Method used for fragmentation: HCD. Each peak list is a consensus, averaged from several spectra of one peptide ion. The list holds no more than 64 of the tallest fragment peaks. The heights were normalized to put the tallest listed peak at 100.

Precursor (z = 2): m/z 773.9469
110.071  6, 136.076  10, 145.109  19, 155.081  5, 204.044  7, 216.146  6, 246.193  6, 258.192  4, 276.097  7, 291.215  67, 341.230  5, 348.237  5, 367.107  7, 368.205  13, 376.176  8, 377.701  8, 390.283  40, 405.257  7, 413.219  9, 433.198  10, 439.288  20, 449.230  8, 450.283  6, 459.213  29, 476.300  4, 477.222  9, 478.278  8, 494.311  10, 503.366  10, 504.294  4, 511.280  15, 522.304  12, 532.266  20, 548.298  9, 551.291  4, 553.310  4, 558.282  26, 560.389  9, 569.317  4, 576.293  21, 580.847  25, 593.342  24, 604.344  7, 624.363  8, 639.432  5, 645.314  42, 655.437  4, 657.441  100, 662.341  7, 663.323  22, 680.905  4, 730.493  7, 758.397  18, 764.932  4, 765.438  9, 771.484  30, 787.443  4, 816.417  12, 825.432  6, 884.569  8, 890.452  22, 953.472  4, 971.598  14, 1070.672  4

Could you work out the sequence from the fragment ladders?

For the precursor at m/z 773.9469 in charge state 2+, the neutral mass is 1545.879 Da.

From the C-terminus, the y series, with water plus one proton (19.018) as its origin:
y1 291.215: +272.197 = K(+144.10)
y2 390.283: +99.068 = V
y3 503.366: +113.083 = L/I
y4 560.389: +57.023 = G
y5 657.441: +97.052 = P
y6 771.484: +114.043 = N
y7 884.569: +113.085 = L/I
y8 971.598: +87.029 = S
y9 1070.672: +99.074 = V
Delta mass, final y ion to intact peptide (MH+): 476.21 = a gap, not read here

The b series is read from the N-terminus and starts from a proton (1.007):
b1 216.146: +215.139 = A with the terminal +144.10
b? 376.176: +160.030 = a gap consistent with C + G
b? 477.222: +101.046 = T
b? 576.293: +99.071 = V
b? 663.323: +87.030 = S
b? 890.452: +227.129 = a gap consistent with A + R, or L/I + N, or Q + V

The steps fix (itraq4)-A(160.030 Da)TVSLNPGLVK(itraq4), where a mass stands for residues that they leave open. L stands for leucine or isoleucine, which have the same mass.

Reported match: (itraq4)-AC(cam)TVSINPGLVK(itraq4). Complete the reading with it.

C(cam) accounts for the 160.030 gap (calc. 160.031).
Total: 1545.879 Da calculated, 1545.879 Da from the precursor.

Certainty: very strong
Interpreted peaks:
y1	291.22
y2	390.28
y3	503.37
y4	560.39
y5	657.44
y6	771.48
y7	884.57
y8	971.60
y9	1070.67
b1	216.15
b2	376.18
b3	477.22
b4	576.29
b5	663.32
b7	890.45
b3-H2O	459.21
b4-H2O	558.28
b5-H2O	645.31
b6-H2O	758.40
a3	449.23
a4	548.30
precursor-NH3^2+	765.44
internal-PG	155.08
tag ion	145.11